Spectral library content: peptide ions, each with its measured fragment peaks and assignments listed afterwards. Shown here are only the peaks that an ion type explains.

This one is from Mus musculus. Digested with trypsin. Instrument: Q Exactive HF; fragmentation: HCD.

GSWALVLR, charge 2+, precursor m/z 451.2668
- (145.061, 0.040) = b2
- (157.133, 0.029) = int(AL-28)
- (158.094, 0.052) = y1-17
- (159.092, 1.000) = imm. W
- (175.119, 0.250) = y1
- (185.128, 0.051) = int(AL)
- (185.165, 0.050) = int(LV-28)
- (213.159, 0.069) = int(LV)
- (230.129, 0.055) = int(WA-28)
- (258.123, 0.047) = int(WA)
- (271.176, 0.102) = y2-17
- (284.197, 0.034) = int(ALV)
- (288.204, 0.101) = y2
- (313.129, 0.150) = b3-18
- (331.139, 0.037) = b3
- (370.725, 0.094) = y6-17^2
- (384.165, 0.026) = b4-18
- (387.271, 0.229) = y3
- (497.251, 0.036) = b5-18
- (500.355, 0.431) = y4
- (515.261, 0.029) = b5
- (571.392, 0.692) = y5
- (757.472, 0.116) = y6
Confidence: near certain